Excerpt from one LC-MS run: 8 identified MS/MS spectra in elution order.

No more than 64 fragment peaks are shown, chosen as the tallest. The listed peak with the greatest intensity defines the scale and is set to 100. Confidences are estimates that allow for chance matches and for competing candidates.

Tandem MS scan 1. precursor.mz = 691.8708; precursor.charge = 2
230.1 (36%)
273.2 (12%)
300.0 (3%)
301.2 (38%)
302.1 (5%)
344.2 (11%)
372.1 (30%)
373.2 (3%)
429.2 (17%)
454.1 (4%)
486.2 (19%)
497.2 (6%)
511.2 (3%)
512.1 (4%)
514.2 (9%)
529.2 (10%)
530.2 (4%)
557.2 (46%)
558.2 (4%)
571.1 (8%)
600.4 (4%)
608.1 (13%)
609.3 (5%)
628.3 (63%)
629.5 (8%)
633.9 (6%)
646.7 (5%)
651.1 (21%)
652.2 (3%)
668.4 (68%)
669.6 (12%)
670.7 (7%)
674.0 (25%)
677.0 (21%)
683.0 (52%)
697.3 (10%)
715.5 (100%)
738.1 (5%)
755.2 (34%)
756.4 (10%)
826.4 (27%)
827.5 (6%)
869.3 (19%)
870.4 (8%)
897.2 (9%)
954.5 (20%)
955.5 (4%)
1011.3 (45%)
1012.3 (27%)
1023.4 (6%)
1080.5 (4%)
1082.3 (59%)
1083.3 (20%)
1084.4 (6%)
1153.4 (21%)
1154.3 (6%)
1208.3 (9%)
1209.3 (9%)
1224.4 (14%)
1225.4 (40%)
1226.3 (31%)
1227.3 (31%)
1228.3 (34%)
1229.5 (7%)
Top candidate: (+229.16)-AAGGAASPGPGGGAR
Confidence: very high
Mods: a TMT 6/10/11-plex tag on the N-terminus; Source protein: OTU domain-containing protein 7A (Otud7a, Q8R554); Taxon: Mus musculus; Order taken from the database: P10-G11, G13-R15
Annotation:
230.1 (36%) = unknown
273.2 (12%) = a1+
300.0 (3%) = unknown
301.2 (38%) = b1+
302.1 (5%) = unknown
344.2 (11%) = a2+
372.1 (30%) = b2+
373.2 (3%) = b2+ isotope
429.2 (17%) = b3+
454.1 (4%) = unknown
486.2 (19%) = b4+
497.2 (6%) = unknown
511.2 (3%) = unknown
512.1 (4%) = unknown
514.2 (9%) = y6+
529.2 (10%) = a5+
530.2 (4%) = unknown
557.2 (46%) = b5+
558.2 (4%) = b5+ isotope
571.1 (8%) = y7+
600.4 (4%) = a6+
608.1 (13%) = unknown
609.3 (5%) = unknown
628.3 (63%) = b6+
629.5 (8%) = unknown
633.9 (6%) = unknown
646.7 (5%) = unknown
651.1 (21%) = unknown
652.2 (3%) = unknown
668.4 (68%) = y8+
669.6 (12%) = unknown
670.7 (7%) = unknown
674.0 (25%) = unknown
677.0 (21%) = unknown
683.0 (52%) = parent-H2O++
697.3 (10%) = b7-H2O+
715.5 (100%) = b7+
738.1 (5%) = unknown
755.2 (34%) = y9+
756.4 (10%) = y9+ isotope
826.4 (27%) = y10+
827.5 (6%) = y10+ isotope
869.3 (19%) = b9+
870.4 (8%) = b9+ isotope
897.2 (9%) = y11+
954.5 (20%) = y12+
955.5 (4%) = y12+ isotope
1011.3 (45%) = y13+
1012.3 (27%) = y13+ isotope
1023.4 (6%) = b11+
1080.5 (4%) = b12+
1082.3 (59%) = y14+
1083.3 (20%) = y14+ isotope
1084.4 (6%) = unknown
1153.4 (21%) = unknown
1154.3 (6%) = unknown
1208.3 (9%) = unknown
1209.3 (9%) = unknown
1224.4 (14%) = unknown
1225.4 (40%) = unknown
1226.3 (31%) = unknown
1227.3 (31%) = unknown
1228.3 (34%) = unknown
1229.5 (7%) = unknown

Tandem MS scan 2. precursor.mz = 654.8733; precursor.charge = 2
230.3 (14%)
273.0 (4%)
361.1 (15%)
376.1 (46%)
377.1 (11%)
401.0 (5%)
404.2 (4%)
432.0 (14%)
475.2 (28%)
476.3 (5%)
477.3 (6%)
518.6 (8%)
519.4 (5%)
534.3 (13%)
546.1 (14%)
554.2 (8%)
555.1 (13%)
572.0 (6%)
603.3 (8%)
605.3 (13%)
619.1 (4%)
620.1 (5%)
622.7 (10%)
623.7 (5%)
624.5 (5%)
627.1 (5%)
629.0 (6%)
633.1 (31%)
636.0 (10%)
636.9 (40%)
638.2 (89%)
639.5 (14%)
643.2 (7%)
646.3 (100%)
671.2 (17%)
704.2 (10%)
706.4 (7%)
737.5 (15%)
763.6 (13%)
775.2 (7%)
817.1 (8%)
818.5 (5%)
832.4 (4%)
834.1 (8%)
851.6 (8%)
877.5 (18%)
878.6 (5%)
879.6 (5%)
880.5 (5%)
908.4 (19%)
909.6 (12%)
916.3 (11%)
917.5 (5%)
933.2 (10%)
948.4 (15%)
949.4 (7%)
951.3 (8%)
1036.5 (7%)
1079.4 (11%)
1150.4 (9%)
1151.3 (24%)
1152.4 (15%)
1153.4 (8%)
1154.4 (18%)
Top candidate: (+229.16)-MANGTAGTK(+229.16)
Confidence: very high
Mods: a TMT 6/10/11-plex tag on the N-terminus and a TMT 6/10/11-plex tag on K9; Order taken from the database: none
Annotation:
230.3 (14%) = unknown
273.0 (4%) = unknown
361.1 (15%) = b1+
376.1 (46%) = y1+
377.1 (11%) = y1+ isotope
401.0 (5%) = unknown
404.2 (4%) = a2+
432.0 (14%) = b2+
475.2 (28%) = unknown
476.3 (5%) = unknown
477.3 (6%) = y2+
518.6 (8%) = unknown
519.4 (5%) = unknown
534.3 (13%) = y3+
546.1 (14%) = b3+
554.2 (8%) = unknown
555.1 (13%) = unknown
572.0 (6%) = unknown
603.3 (8%) = b4+
605.3 (13%) = y4+
619.1 (4%) = unknown
620.1 (5%) = unknown
622.7 (10%) = unknown
623.7 (5%) = unknown
624.5 (5%) = unknown
627.1 (5%) = unknown
629.0 (6%) = unknown
633.1 (31%) = unknown
636.0 (10%) = unknown
636.9 (40%) = unknown
638.2 (89%) = unknown
639.5 (14%) = unknown
643.2 (7%) = unknown
646.3 (100%) = unknown
671.2 (17%) = unknown
704.2 (10%) = b5+
706.4 (7%) = y5+
737.5 (15%) = unknown
763.6 (13%) = unknown
775.2 (7%) = b6+
817.1 (8%) = unknown
818.5 (5%) = unknown
832.4 (4%) = b7+
834.1 (8%) = unknown
851.6 (8%) = unknown
877.5 (18%) = y7+
878.6 (5%) = y7+ isotope
879.6 (5%) = unknown
880.5 (5%) = unknown
908.4 (19%) = unknown
909.6 (12%) = unknown
916.3 (11%) = b8-NH3+
917.5 (5%) = unknown
933.2 (10%) = b8+
948.4 (15%) = y8+
949.4 (7%) = y8+ isotope
951.3 (8%) = unknown
1036.5 (7%) = unknown
1079.4 (11%) = unknown
1150.4 (9%) = unknown
1151.3 (24%) = unknown
1152.4 (15%) = unknown
1153.4 (8%) = unknown
1154.4 (18%) = unknown

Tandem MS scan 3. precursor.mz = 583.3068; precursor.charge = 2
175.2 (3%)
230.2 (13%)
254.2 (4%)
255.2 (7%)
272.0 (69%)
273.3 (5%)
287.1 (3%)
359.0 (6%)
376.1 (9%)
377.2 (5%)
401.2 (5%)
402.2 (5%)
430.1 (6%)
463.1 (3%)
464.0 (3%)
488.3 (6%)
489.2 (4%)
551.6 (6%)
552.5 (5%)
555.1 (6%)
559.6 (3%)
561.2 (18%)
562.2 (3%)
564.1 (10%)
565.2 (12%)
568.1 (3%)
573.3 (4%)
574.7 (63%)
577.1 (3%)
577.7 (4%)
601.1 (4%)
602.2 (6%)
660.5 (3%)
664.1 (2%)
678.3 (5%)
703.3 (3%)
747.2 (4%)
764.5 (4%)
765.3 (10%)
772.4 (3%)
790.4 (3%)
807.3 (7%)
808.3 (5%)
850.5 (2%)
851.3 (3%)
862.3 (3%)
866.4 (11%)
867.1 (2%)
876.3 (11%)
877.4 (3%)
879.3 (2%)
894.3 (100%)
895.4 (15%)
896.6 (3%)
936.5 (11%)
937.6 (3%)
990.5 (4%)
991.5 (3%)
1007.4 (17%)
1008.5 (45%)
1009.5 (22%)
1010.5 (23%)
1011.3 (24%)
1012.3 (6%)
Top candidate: (+229.16)-EAFSTEPR
Confidence: high
Mods: a TMT 6/10/11-plex tag on the N-terminus; Order taken from the database: F3-T5, P7-R8
Annotation:
175.2 (3%) = unknown
230.2 (13%) = unknown
254.2 (4%) = unknown
255.2 (7%) = unknown
272.0 (69%) = y2+
273.3 (5%) = unknown
287.1 (3%) = unknown
359.0 (6%) = b1+
376.1 (9%) = unknown
377.2 (5%) = unknown
401.2 (5%) = y3+
402.2 (5%) = a2+
430.1 (6%) = b2+
463.1 (3%) = unknown
464.0 (3%) = unknown
488.3 (6%) = unknown
489.2 (4%) = unknown
551.6 (6%) = unknown
552.5 (5%) = unknown
555.1 (6%) = unknown
559.6 (3%) = unknown
561.2 (18%) = unknown
562.2 (3%) = unknown
564.1 (10%) = unknown
565.2 (12%) = unknown
568.1 (3%) = unknown
573.3 (4%) = unknown
574.7 (63%) = unknown
577.1 (3%) = unknown
577.7 (4%) = unknown
601.1 (4%) = unknown
602.2 (6%) = unknown
660.5 (3%) = unknown
664.1 (2%) = unknown
678.3 (5%) = unknown
703.3 (3%) = unknown
747.2 (4%) = b5-H2O+
764.5 (4%) = unknown
765.3 (10%) = b5+
772.4 (3%) = unknown
790.4 (3%) = unknown
807.3 (7%) = y7+
808.3 (5%) = unknown
850.5 (2%) = unknown
851.3 (3%) = unknown
862.3 (3%) = unknown
866.4 (11%) = a6+
867.1 (2%) = unknown
876.3 (11%) = b6-H2O+
877.4 (3%) = b6-H2O+ isotope
879.3 (2%) = unknown
894.3 (100%) = b6+
895.4 (15%) = b6+ isotope
896.6 (3%) = unknown
936.5 (11%) = unknown
937.6 (3%) = unknown
990.5 (4%) = unknown
991.5 (3%) = unknown
1007.4 (17%) = unknown
1008.5 (45%) = unknown
1009.5 (22%) = unknown
1010.5 (23%) = unknown
1011.3 (24%) = unknown
1012.3 (6%) = unknown

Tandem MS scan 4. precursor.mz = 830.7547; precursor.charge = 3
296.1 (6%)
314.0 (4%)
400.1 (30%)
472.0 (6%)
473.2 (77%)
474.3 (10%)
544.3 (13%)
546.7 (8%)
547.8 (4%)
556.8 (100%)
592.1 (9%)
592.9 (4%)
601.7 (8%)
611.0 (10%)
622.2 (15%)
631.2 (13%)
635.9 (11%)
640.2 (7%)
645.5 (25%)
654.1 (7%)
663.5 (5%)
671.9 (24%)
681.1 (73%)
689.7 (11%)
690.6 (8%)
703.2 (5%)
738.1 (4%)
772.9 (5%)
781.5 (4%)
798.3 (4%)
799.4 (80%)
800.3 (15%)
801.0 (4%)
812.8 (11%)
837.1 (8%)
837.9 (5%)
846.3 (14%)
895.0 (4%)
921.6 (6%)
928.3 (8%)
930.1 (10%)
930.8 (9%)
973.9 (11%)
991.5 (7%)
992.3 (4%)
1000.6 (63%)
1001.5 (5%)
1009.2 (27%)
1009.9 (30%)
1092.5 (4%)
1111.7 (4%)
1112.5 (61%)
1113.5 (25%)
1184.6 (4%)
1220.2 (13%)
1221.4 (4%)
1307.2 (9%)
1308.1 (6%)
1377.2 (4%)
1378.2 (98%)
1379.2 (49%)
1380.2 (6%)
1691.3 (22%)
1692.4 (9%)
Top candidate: (+229.16)-SSQGNSSNTQSAPSEPASAPK(+229.16)
Confidence: very high
Mods: a TMT 6/10/11-plex tag on the N-terminus and a TMT 6/10/11-plex tag on K21; Source protein: Protein kinase C binding protein 1 (Zmynd8, Q80Y82); Taxon: Mus musculus; Order taken from the database: S1-N5, S6-N8, P16-A17, P20-K21
Annotation:
296.1 (6%) = unknown
314.0 (4%) = unknown
400.1 (30%) = y6++
472.0 (6%) = unknown
473.2 (77%) = y2+
474.3 (10%) = y2+ isotope
544.3 (13%) = y3+
546.7 (8%) = unknown
547.8 (4%) = unknown
556.8 (100%) = y9++
592.1 (9%) = y10++
592.9 (4%) = unknown
601.7 (8%) = b10-H2O++
611.0 (10%) = b10++
622.2 (15%) = unknown
631.2 (13%) = y4+
635.9 (11%) = y11++
640.2 (7%) = unknown
645.5 (25%) = unknown
654.1 (7%) = b11++
663.5 (5%) = unknown
671.9 (24%) = unknown
681.1 (73%) = b12-H2O++
689.7 (11%) = b12++
690.6 (8%) = unknown
703.2 (5%) = b5+
738.1 (4%) = b13++
772.9 (5%) = b14-H2O++
781.5 (4%) = unknown
798.3 (4%) = y14-H2O++
799.4 (80%) = y6+
800.3 (15%) = y6+ isotope
801.0 (4%) = unknown
812.8 (11%) = unknown
837.1 (8%) = b15-H2O++
837.9 (5%) = unknown
846.3 (14%) = b15++
895.0 (4%) = unknown
921.6 (6%) = unknown
928.3 (8%) = y7+
930.1 (10%) = b17++
930.8 (9%) = unknown
973.9 (11%) = b18++
991.5 (7%) = b8+
992.3 (4%) = b8+ isotope
1000.6 (63%) = b19-H2O++
1001.5 (5%) = unknown
1009.2 (27%) = unknown
1009.9 (30%) = b19++
1092.5 (4%) = b9+
1111.7 (4%) = unknown
1112.5 (61%) = y9+
1113.5 (25%) = y9+ isotope
1184.6 (4%) = unknown
1220.2 (13%) = b10+
1221.4 (4%) = unknown
1307.2 (9%) = unknown
1308.1 (6%) = unknown
1377.2 (4%) = unknown
1378.2 (98%) = b12+
1379.2 (49%) = b12+ isotope
1380.2 (6%) = unknown
1691.3 (22%) = unknown
1692.4 (9%) = unknown

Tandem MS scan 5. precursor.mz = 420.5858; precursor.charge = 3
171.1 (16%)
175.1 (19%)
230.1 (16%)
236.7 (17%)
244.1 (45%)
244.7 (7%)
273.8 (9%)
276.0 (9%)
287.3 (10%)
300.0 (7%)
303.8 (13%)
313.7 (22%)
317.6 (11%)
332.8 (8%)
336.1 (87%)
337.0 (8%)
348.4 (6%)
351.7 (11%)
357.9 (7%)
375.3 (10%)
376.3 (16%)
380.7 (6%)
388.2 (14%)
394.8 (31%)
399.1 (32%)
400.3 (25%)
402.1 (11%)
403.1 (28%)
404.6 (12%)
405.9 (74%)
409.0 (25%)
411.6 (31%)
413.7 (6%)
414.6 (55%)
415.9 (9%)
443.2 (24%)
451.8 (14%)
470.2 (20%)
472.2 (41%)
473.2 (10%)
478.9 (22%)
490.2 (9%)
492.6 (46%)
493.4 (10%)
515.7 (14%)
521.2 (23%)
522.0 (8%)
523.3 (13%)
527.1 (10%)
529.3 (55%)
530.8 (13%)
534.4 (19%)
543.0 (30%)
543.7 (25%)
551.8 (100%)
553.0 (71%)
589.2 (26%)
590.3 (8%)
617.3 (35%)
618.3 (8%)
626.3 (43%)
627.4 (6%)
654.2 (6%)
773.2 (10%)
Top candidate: (+229.16)-TRFPGPVTR
Confidence: very high
Mods: a TMT 6/10/11-plex tag on the N-terminus; Source protein: Immunity-related GTPase family Q protein (Irgq, Q8VIM9); Taxon: Mus musculus; Order taken from the database: T1-R2
Annotation:
171.1 (16%) = unknown
175.1 (19%) = y1+
230.1 (16%) = unknown
236.7 (17%) = y4++
244.1 (45%) = b2++
244.7 (7%) = unknown
273.8 (9%) = unknown
276.0 (9%) = y2+
287.3 (10%) = unknown
300.0 (7%) = unknown
303.8 (13%) = unknown
313.7 (22%) = y6++
317.6 (11%) = unknown
332.8 (8%) = unknown
336.1 (87%) = unknown
337.0 (8%) = unknown
348.4 (6%) = unknown
351.7 (11%) = unknown
357.9 (7%) = unknown
375.3 (10%) = y3+
376.3 (16%) = unknown
380.7 (6%) = unknown
388.2 (14%) = unknown
394.8 (31%) = b5++
399.1 (32%) = unknown
400.3 (25%) = unknown
402.1 (11%) = unknown
403.1 (28%) = unknown
404.6 (12%) = unknown
405.9 (74%) = unknown
409.0 (25%) = unknown
411.6 (31%) = unknown
413.7 (6%) = unknown
414.6 (55%) = parent-H2O+++
415.9 (9%) = unknown
443.2 (24%) = b6++
451.8 (14%) = unknown
470.2 (20%) = unknown
472.2 (41%) = y4+
473.2 (10%) = y4+ isotope
478.9 (22%) = unknown
490.2 (9%) = unknown
492.6 (46%) = b7++
493.4 (10%) = unknown
515.7 (14%) = unknown
521.2 (23%) = unknown
522.0 (8%) = unknown
523.3 (13%) = unknown
527.1 (10%) = unknown
529.3 (55%) = y5+
530.8 (13%) = unknown
534.4 (19%) = unknown
543.0 (30%) = unknown
543.7 (25%) = unknown
551.8 (100%) = unknown
553.0 (71%) = unknown
589.2 (26%) = unknown
590.3 (8%) = unknown
617.3 (35%) = unknown
618.3 (8%) = unknown
626.3 (43%) = y6+
627.4 (6%) = y6+ isotope
654.2 (6%) = unknown
773.2 (10%) = y7+

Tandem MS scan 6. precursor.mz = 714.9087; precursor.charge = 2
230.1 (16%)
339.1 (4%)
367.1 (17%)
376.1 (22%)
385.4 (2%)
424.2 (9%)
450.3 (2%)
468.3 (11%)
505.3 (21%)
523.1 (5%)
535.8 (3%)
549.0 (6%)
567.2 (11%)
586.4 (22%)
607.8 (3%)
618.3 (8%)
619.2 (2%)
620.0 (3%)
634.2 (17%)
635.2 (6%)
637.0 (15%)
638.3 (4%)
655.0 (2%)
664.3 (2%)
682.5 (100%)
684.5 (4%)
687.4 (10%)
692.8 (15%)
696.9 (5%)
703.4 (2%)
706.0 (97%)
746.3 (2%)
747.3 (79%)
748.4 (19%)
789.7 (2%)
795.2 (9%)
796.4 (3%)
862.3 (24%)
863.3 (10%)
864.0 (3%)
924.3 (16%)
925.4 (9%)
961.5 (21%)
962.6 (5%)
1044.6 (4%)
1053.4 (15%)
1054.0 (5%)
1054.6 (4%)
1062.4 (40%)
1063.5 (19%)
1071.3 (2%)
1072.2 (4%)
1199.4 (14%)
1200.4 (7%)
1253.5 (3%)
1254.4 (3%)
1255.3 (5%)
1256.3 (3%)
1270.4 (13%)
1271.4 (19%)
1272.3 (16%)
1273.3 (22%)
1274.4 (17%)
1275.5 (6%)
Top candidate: (+229.16)-HTVDIEEK(+229.16)
Confidence: very high
Mods: a TMT 6/10/11-plex tag on the N-terminus and a TMT 6/10/11-plex tag on K8; Order taken from the database: none
Annotation:
230.1 (16%) = unknown
339.1 (4%) = a1+
367.1 (17%) = b1+
376.1 (22%) = y1+
385.4 (2%) = unknown
424.2 (9%) = unknown
450.3 (2%) = unknown
468.3 (11%) = b2+
505.3 (21%) = y2+
523.1 (5%) = unknown
535.8 (3%) = unknown
549.0 (6%) = b3-H2O+
567.2 (11%) = b3+
586.4 (22%) = unknown
607.8 (3%) = unknown
618.3 (8%) = unknown
619.2 (2%) = unknown
620.0 (3%) = unknown
634.2 (17%) = y3+
635.2 (6%) = y3+ isotope
637.0 (15%) = unknown
638.3 (4%) = unknown
655.0 (2%) = unknown
664.3 (2%) = b4-H2O+
682.5 (100%) = unknown
684.5 (4%) = unknown
687.4 (10%) = unknown
692.8 (15%) = unknown
696.9 (5%) = unknown
703.4 (2%) = unknown
706.0 (97%) = parent-H2O++
746.3 (2%) = unknown
747.3 (79%) = y4+
748.4 (19%) = y4+ isotope
789.7 (2%) = unknown
795.2 (9%) = b5+
796.4 (3%) = b5+ isotope
862.3 (24%) = y5+
863.3 (10%) = y5+ isotope
864.0 (3%) = unknown
924.3 (16%) = b6+
925.4 (9%) = b6+ isotope
961.5 (21%) = y6+
962.6 (5%) = y6+ isotope
1044.6 (4%) = unknown
1053.4 (15%) = b7+
1054.0 (5%) = unknown
1054.6 (4%) = unknown
1062.4 (40%) = y7+
1063.5 (19%) = y7+ isotope
1071.3 (2%) = unknown
1072.2 (4%) = unknown
1199.4 (14%) = unknown
1200.4 (7%) = unknown
1253.5 (3%) = unknown
1254.4 (3%) = unknown
1255.3 (5%) = unknown
1256.3 (3%) = unknown
1270.4 (13%) = unknown
1271.4 (19%) = unknown
1272.3 (16%) = unknown
1273.3 (22%) = unknown
1274.4 (17%) = unknown
1275.5 (6%) = unknown

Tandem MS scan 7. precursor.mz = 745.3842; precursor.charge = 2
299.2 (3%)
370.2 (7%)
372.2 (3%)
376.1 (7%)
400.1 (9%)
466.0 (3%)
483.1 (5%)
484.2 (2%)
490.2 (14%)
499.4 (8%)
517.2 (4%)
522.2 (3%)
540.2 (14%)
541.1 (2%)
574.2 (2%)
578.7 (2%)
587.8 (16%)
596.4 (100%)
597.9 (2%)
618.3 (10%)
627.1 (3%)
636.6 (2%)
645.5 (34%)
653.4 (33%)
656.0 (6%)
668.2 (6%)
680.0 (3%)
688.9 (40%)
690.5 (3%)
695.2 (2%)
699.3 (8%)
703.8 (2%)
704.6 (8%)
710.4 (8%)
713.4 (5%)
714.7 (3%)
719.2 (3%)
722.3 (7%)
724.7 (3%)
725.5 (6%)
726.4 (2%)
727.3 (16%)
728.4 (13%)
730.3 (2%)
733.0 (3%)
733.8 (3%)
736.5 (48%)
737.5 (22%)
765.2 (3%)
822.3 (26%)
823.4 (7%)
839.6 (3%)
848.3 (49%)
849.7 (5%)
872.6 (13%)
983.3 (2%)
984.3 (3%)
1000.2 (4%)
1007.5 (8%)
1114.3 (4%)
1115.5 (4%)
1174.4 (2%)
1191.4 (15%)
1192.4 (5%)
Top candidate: (+42.01)-AANPSGQGFQNK(+229.16)
Confidence: very high
Mods: acetylation on the N-terminus and a TMT 6/10/11-plex tag on K12; Source protein: SOSS complex subunit C (Inip, Q3TXT3); Taxon: Mus musculus; Order taken from the database: P4-S5
Annotation:
299.2 (3%) = b3+
370.2 (7%) = unknown
372.2 (3%) = unknown
376.1 (7%) = y1+
400.1 (9%) = unknown
466.0 (3%) = b5-NH3+
483.1 (5%) = b5+
484.2 (2%) = unknown
490.2 (14%) = y2+
499.4 (8%) = unknown
517.2 (4%) = unknown
522.2 (3%) = b6-H2O+
540.2 (14%) = b6+
541.1 (2%) = b6+ isotope
574.2 (2%) = unknown
578.7 (2%) = unknown
587.8 (16%) = unknown
596.4 (100%) = y9++
597.9 (2%) = unknown
618.3 (10%) = y3+
627.1 (3%) = unknown
636.6 (2%) = unknown
645.5 (34%) = unknown
653.4 (33%) = y10++
656.0 (6%) = unknown
668.2 (6%) = b7+
680.0 (3%) = unknown
688.9 (40%) = y11++
690.5 (3%) = unknown
695.2 (2%) = unknown
699.3 (8%) = unknown
703.8 (2%) = unknown
704.6 (8%) = unknown
710.4 (8%) = unknown
713.4 (5%) = unknown
714.7 (3%) = unknown
719.2 (3%) = unknown
722.3 (7%) = unknown
724.7 (3%) = unknown
725.5 (6%) = unknown
726.4 (2%) = unknown
727.3 (16%) = unknown
728.4 (13%) = unknown
730.3 (2%) = unknown
733.0 (3%) = unknown
733.8 (3%) = unknown
736.5 (48%) = parent-H2O++
737.5 (22%) = unknown
765.2 (3%) = y4+
822.3 (26%) = y5+
823.4 (7%) = y5+ isotope
839.6 (3%) = unknown
848.3 (49%) = unknown
849.7 (5%) = unknown
872.6 (13%) = unknown
983.3 (2%) = b10-NH3+
984.3 (3%) = unknown
1000.2 (4%) = b10+
1007.5 (8%) = y7+
1114.3 (4%) = b11+
1115.5 (4%) = unknown
1174.4 (2%) = y9-NH3+
1191.4 (15%) = y9+
1192.4 (5%) = y9+ isotope

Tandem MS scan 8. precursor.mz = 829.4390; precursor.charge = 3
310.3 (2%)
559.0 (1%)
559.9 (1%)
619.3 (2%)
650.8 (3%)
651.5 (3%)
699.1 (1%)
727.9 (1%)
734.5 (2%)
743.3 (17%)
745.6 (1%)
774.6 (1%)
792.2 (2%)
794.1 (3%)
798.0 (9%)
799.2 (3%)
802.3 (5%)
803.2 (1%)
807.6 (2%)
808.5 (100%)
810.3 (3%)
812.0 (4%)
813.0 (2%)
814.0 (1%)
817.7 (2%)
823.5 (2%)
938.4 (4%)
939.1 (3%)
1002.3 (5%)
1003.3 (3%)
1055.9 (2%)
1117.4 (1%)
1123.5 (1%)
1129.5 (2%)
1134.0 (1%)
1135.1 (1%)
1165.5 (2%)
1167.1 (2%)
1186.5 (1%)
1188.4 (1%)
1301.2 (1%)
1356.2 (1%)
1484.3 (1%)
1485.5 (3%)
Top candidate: (+229.16)-M(+15.99)GPSSSPIPSPSPSPTDSK(+229.16)R
Confidence: high
Mods: a TMT 6/10/11-plex tag on the N-terminus, oxidation on M1 and a TMT 6/10/11-plex tag on K19; Source protein: Protein kinase C gamma type (Prkcg, P63318); Taxon: Mus musculus; Order taken from the database: G2-S6, P7-I8, P9-S10, P11-D17, S18-R20
Annotation:
310.3 (2%) = y3++
559.0 (1%) = unknown
559.9 (1%) = unknown
619.3 (2%) = unknown
650.8 (3%) = y10++
651.5 (3%) = unknown
699.1 (1%) = unknown
727.9 (1%) = unknown
734.5 (2%) = unknown
743.3 (17%) = y12++
745.6 (1%) = unknown
774.6 (1%) = unknown
792.2 (2%) = b6+
794.1 (3%) = unknown
798.0 (9%) = unknown
799.2 (3%) = unknown
802.3 (5%) = unknown
803.2 (1%) = unknown
807.6 (2%) = unknown
808.5 (100%) = unknown
810.3 (3%) = unknown
812.0 (4%) = unknown
813.0 (2%) = unknown
814.0 (1%) = unknown
817.7 (2%) = unknown
823.5 (2%) = unknown
938.4 (4%) = unknown
939.1 (3%) = unknown
1002.3 (5%) = unknown
1003.3 (3%) = unknown
1055.9 (2%) = y19++
1117.4 (1%) = unknown
1123.5 (1%) = unknown
1129.5 (2%) = unknown
1134.0 (1%) = unknown
1135.1 (1%) = unknown
1165.5 (2%) = unknown
1167.1 (2%) = unknown
1186.5 (1%) = unknown
1188.4 (1%) = unknown
1301.2 (1%) = unknown
1356.2 (1%) = unknown
1484.3 (1%) = unknown
1485.5 (3%) = unknown

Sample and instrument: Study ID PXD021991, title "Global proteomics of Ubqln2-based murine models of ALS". Species listed for the study: Homo sapiens and Mus musculus. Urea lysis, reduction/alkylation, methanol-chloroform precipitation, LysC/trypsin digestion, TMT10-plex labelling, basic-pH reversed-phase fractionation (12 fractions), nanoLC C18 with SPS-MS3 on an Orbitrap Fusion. Recorded for this sample: material: hippocampus; tmt channels: Ubqln2 knockout and wild type littermates mixed; method: TMT10-plex SPS-MS3, Orbitrap Fusion; fraction: 9. enzyme=trypsin. Fragmentation = CID. Fragments were measured at unit resolution, so match them within 0.5 m/z.